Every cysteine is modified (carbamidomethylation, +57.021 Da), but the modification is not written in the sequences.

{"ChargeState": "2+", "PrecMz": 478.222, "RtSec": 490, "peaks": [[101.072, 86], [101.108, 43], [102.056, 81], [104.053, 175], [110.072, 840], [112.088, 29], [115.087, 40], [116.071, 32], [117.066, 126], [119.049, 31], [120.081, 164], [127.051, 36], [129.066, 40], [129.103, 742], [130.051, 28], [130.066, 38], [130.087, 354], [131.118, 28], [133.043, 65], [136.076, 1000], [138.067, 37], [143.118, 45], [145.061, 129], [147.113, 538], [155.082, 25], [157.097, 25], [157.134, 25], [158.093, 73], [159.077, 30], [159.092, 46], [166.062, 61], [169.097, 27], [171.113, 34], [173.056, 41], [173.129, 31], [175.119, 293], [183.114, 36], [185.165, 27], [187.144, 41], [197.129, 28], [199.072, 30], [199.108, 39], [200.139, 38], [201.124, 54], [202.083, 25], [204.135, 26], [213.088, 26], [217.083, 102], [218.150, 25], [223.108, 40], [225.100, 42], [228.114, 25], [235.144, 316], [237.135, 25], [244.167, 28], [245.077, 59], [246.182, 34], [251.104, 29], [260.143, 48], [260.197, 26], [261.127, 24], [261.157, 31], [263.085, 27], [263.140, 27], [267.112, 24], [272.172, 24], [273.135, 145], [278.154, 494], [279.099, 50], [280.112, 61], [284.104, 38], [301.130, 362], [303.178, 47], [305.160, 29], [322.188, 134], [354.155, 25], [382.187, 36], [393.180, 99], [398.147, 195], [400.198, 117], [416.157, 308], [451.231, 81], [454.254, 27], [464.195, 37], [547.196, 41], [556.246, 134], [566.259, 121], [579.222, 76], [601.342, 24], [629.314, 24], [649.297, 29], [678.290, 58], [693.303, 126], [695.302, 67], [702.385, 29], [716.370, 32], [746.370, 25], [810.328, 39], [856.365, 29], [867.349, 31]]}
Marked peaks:
147.11,y1
278.15,y2
393.18,y3
556.25,y4
693.30,y5
856.37,y6
263.14,b2
400.20,b3
678.29,b5
129.10,y1-H2O
130.09,y1-NH3
260.14,y2-H2O
261.13,y2-NH3
382.19,b3-H2O
235.14,a2
251.10,int. YD-CO
273.14,int. YH-CO
279.10,int. YD
301.13,int. YH
416.16,int. HYD
464.20,int. YHY
547.20,int. HYDM
579.22,int. YHYD
101.11,Imm-K
104.05,Imm-M
110.07,Imm-H
136.08,Imm-Y
Proposed peptides:
- VYHYDMK (very high, 99%)
Modified residues: none | Elemental formula: C44H62N10O12S | Calculated monoisotopic mass: 954.4269 Da | Explained intensity: 63% | Bond coverage: 6 of 6

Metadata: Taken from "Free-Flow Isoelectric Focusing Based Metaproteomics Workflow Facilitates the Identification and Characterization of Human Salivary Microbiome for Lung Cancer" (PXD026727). Protein cleavage by trypsin. Setup: Q Exactive Plus, HCD.